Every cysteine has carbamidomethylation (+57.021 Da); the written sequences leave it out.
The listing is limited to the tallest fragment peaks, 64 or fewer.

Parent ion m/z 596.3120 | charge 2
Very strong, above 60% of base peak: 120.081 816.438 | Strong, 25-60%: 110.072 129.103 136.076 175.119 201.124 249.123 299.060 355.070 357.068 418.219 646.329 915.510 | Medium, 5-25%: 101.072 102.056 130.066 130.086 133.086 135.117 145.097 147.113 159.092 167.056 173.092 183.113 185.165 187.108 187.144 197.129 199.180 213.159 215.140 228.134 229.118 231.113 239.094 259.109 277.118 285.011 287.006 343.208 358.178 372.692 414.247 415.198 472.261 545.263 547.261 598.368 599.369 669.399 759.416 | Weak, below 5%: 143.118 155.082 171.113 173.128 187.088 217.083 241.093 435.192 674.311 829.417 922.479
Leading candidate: EFVGLVEGWR (0.99)
Modified residues: none; Formula: C56H82N14O15; Calculated monoisotopic mass: 1190.6084 Da; Intensity explained: 51%; Cleavages seen: 7 of 9
Marked peaks: {"102.06": "a1+", "120.08": "Imm-F", "143.12": "int(GL-CO)", "159.09": "Imm-W", "171.11": "int(GL)", "175.12": "y1+", "185.17": "int(LV-CO)", "201.12": "int(VE-CO)", "213.16": "int(LV)", "229.12": "int(VE)", "249.12": "a2+", "259.11": "b2-H2O+", "277.12": "b2+", "358.18": "b3-H2O+", "415.20": "b4-H2O+", "418.22": "y3+", "547.26": "y4+", "646.33": "y5+", "759.42": "y6+", "816.44": "y7+", "915.51": "y8+"}

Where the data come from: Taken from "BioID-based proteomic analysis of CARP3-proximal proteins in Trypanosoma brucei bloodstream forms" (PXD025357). Sample species: Trypanosoma brucei. The proteins had been digested by trypsin. Instrument used: Q Exactive. Fragment peaks have been charge-reduced to 1+ wherever their charge could be determined.